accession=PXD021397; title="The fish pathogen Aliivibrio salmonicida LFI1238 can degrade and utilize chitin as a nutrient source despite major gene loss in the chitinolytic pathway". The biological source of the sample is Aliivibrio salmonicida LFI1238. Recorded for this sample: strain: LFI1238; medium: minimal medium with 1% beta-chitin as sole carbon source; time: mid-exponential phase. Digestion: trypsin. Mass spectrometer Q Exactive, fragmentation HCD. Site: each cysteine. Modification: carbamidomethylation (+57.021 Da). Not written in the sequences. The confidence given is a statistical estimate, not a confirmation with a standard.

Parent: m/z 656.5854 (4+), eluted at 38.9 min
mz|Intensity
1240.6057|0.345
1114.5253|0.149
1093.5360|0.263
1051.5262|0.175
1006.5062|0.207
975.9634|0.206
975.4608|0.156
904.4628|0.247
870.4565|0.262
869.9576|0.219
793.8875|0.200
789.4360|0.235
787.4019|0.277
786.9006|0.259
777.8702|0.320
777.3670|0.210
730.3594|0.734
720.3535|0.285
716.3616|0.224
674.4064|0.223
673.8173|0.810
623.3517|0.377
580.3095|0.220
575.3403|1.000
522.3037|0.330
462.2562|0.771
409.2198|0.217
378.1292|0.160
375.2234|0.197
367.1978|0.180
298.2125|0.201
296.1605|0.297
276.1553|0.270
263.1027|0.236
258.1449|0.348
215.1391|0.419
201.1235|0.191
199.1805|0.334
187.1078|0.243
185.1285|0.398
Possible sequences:
1) ALSHLTPTNCHNLLFDDVLSVEK | 0.99
Mods: only the fixed ones
Elemental formula: C115H183N31O37S
Taxon: Aliivibrio salmonicida
Precursor neutral mass: 2622.312 Da
Annotated peaks: b2 (185.1285), internal SV (187.1078), internal LS (201.1235), internal LT (215.1391), y2-H2O (258.1449), internal FD (263.1027), y2 (276.1553), y3 (375.2234), internal FDD (378.1292), b4 (409.2198), y4 (462.2562), b5 (522.3037), y5 (575.3403), b6 (623.3517), b12^2+ (673.8173), y6 (674.4064), b13^2+ (730.3594), b14^2+ (786.9006), b14^2+ isotope (787.4019), y7 (789.4360), y8 (904.4628), b17^2+ (975.4608), b17^2+ isotope (975.9634), y9 (1051.5262)